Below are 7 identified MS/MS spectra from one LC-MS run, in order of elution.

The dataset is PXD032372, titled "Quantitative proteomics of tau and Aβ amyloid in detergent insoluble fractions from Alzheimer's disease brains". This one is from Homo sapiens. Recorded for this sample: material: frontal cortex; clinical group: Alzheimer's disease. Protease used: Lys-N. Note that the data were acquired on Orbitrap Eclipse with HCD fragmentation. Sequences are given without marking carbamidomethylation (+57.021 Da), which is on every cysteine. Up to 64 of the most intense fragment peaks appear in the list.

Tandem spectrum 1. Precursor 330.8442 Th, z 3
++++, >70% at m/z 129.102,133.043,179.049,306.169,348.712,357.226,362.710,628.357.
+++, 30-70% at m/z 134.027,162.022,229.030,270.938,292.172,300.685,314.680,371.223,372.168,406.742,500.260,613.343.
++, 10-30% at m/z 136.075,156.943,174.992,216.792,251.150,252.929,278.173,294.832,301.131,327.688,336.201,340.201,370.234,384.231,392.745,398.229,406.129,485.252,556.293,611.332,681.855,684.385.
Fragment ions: 179.05 is y1 +C; 129.10 is b2++ +KK; 628.36 is b5 +AYH; 314.68 is b5++; 371.22 is b6++ +L; 406.74 is b7++ +A; 611.33 is b5-NH3; 306.17 is b5-NH3++; 362.71 is b6-NH3++; 398.23 is b7-NH3++; 372.17 is internal AYH; 485.25 is internal AYHL; 500.26 is internal KAYH; 133.04 is Imm-C(cam); 136.08 is Imm-Y
Interpretation: KKAYHLAC
Estimated confidence: 95%
Elemental formula: C44H71N13O11S | Monoisotopic mass: 989.5117 Da | Species: Homo sapiens

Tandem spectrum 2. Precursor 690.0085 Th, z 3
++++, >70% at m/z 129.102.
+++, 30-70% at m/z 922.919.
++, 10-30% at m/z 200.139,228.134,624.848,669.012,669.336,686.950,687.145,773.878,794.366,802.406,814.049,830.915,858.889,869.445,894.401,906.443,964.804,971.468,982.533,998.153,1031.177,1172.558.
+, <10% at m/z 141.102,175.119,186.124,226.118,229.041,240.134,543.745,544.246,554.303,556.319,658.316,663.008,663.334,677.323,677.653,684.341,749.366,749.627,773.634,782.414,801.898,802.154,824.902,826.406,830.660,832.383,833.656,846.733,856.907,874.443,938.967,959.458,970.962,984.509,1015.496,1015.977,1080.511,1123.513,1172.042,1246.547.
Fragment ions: 175.12 is y1 +R; 554.30 is y4 +ELH; 669.34 is y5 +D; 782.41 is y6 +L; 869.45 is y7 +S; 982.53 is y8 +L; 543.75 is b9++; 240.13 is b2-H2O
Interpretation: KEVSM[+15.9949]DDHKLSLDELHR
Estimated confidence: 90%
Elemental formula: C86H142N26O31S | Monoisotopic mass: 2067.0055 Da | Species: Homo sapiens

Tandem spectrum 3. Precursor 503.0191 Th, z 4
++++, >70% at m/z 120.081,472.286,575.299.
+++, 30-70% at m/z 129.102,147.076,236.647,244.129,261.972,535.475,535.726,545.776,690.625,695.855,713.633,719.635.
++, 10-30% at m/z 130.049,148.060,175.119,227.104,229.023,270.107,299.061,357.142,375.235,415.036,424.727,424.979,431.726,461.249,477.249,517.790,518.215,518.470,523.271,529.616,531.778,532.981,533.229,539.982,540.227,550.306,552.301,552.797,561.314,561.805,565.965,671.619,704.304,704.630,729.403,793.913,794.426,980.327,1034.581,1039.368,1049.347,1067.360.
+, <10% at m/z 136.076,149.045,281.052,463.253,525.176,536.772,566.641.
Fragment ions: 175.12 is y1 +R; 375.24 is y3 +SL; 472.29 is y4 +P; 236.65 is y4++; 461.25 is b7++; 1034.58 is b8 +I; 517.79 is b8++; 561.31 is b9++ +S; 695.86 is b12++ +PGD; 552.30 is b9-H2O++; 552.80 is b9-NH3++; 270.11 is internal PGD; 357.14 is internal SPGD; 120.08 is Imm-F
Interpretation: KIEREHQISPGDFPSLR
Estimated confidence: 90%
Elemental formula: C88H141N27O27 | Monoisotopic mass: 2008.0490 Da | Species: Homo sapiens

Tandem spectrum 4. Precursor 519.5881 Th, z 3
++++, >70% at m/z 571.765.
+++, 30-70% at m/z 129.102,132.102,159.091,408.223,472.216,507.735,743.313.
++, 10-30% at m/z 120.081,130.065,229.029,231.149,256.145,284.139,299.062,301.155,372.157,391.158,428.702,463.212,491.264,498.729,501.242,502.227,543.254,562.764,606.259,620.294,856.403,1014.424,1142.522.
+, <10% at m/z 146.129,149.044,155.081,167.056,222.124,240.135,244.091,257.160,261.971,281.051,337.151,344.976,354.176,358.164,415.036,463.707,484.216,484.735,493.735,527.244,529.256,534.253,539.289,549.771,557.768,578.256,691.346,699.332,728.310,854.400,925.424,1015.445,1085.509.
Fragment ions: 132.10 is y1 +L; 606.26 is b5; 743.31 is b6 +H; 372.16 is b6++; 856.40 is b7 +I; 428.70 is b7++; 472.22 is b8++ +S; 507.74 is b9++ +A; 1085.51 is b10 +A; 543.25 is b10++; 1142.52 is b11 +G; 571.77 is b11++; 620.29 is b12++ +P; 925.42 is b8-H2O; 463.21 is b8-H2O++; 463.71 is b8-NH3++; 498.73 is b9-H2O++; 534.25 is b10-H2O++; 562.76 is b11-H2O++; 578.26 is a5; 155.08 is internal GP; 256.15 is internal PW-CO; 284.14 is internal PW; 159.09 is Imm-W
Interpretation: KCTTDHISAAGPWL
Estimated confidence: 99%
Elemental formula: C68H105N19O21S | Monoisotopic mass: 1555.7453 Da | Species: Homo sapiens

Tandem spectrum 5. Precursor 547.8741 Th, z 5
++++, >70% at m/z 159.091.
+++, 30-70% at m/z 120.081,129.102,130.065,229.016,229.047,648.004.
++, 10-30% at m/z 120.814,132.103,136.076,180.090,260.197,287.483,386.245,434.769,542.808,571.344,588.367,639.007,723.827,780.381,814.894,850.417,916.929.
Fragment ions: 260.20 is y2 +IK; 588.37 is y5 +NLT; 850.42 is b7; 723.83 is b12++; 780.38 is b13++ +L; 916.93 is b15++ +SW; 129.10 is y1-H2O; 571.34 is y5-NH3; 814.89 is b14-H2O++; 120.08 is Imm-F; 159.09 is Imm-W
Interpretation: KSRFTDDDKTDHLSWEWNLTIK
Estimated confidence: 90%
Elemental formula: C122H183N33O39 | Monoisotopic mass: 2734.3351 Da | Species: Homo sapiens

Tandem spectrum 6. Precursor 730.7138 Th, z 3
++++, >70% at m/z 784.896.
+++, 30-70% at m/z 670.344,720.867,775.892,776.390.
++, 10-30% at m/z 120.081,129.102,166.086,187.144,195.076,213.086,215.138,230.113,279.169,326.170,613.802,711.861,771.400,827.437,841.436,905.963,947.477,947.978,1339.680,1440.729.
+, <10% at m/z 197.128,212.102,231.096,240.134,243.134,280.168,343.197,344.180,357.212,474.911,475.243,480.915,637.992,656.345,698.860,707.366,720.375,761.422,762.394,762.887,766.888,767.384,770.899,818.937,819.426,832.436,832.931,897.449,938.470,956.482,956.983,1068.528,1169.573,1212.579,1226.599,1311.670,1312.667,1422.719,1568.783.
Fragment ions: 166.09 is y1 +F; 279.17 is y2 +L; 357.21 is b3 +KEV; 761.42 is b6 +FTR; 1068.53 is b8 +FC; 1169.57 is b9 +T; 1226.60 is b10 +G; 613.80 is b10++; 1339.68 is b11 +L; 670.34 is b11++; 1440.73 is b12 +T; 720.87 is b12++; 1568.78 is b13 +Q; 784.90 is b13++; 841.44 is b14++ +I; 905.96 is b15++ +E; 956.48 is b16++ +T; 240.13 is b2-H2O; 1422.72 is b12-H2O; 711.86 is b12-H2O++; 775.89 is b13-H2O++; 776.39 is b13-NH3++; 832.44 is b14-H2O++; 832.93 is b14-NH3++; 897.45 is b15-NH3++; 947.48 is b16-H2O++; 947.98 is b16-NH3++; 187.14 is internal LT-CO; 197.13 is internal LT-H2O; 212.10 is internal TQ-H2O; 213.09 is internal ET-H2O; 215.14 is internal LT; 230.11 is internal TQ; 231.10 is internal ET; 243.13 is internal IE; 326.17 is internal IET-H2O; 343.20 is internal LTQ; 344.18 is internal IET; 120.08 is Imm-F; 956.98 is b16++ M+1
Interpretation: KEVFTRFCTGLTQIETLF
Estimated confidence: 99%
Elemental formula: C100H156N24O29S | Monoisotopic mass: 2189.1191 Da | Species: Homo sapiens

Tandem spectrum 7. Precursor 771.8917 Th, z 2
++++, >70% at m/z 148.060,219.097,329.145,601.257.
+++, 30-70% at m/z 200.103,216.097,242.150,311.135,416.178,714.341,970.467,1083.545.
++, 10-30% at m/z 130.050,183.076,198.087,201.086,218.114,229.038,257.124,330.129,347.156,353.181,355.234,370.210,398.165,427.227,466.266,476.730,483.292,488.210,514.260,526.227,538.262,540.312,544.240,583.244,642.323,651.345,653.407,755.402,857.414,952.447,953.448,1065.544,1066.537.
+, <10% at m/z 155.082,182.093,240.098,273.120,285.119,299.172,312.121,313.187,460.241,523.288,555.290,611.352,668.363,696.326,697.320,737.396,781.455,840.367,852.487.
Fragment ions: 148.06 is y1 +E; 219.10 is y2 +A; 347.16 is y3 +Q; 460.24 is y4 +L; 201.09 is b2 +[+42.0106]-AS; 329.15 is b3 +Q; 416.18 is b4 +S; 544.24 is b5 +Q; 601.26 is b6 +G; 714.34 is b7 +I; 970.47 is b9 +QQ; 1083.55 is b10 +L; 130.05 is y1-H2O; 330.13 is y3-NH3; 183.08 is b2-H2O; 311.14 is b3-H2O; 312.12 is b3-NH3; 398.17 is b4-H2O; 526.23 is b5-H2O; 583.24 is b6-H2O; 696.33 is b7-H2O; 697.32 is b7-NH3; 952.45 is b9-H2O; 198.09 is internal SQ-H2O; 200.10 is internal QA; 216.10 is internal SQ; 242.15 is internal IQ; 257.12 is internal QQ; 273.12 is internal SQG; 299.17 is internal QGI; 313.19 is internal LQA; 355.23 is internal QLL; 370.21 is internal IQQ; 427.23 is internal QGIQ; 483.29 is internal IQQL; 953.45 is b9-H2O M+1
Interpretation: [+42.0106]-ASQSQGIQQLLQAE
Estimated confidence: 99%
Elemental formula: C64H107N19O25 | Monoisotopic mass: 1541.7686 Da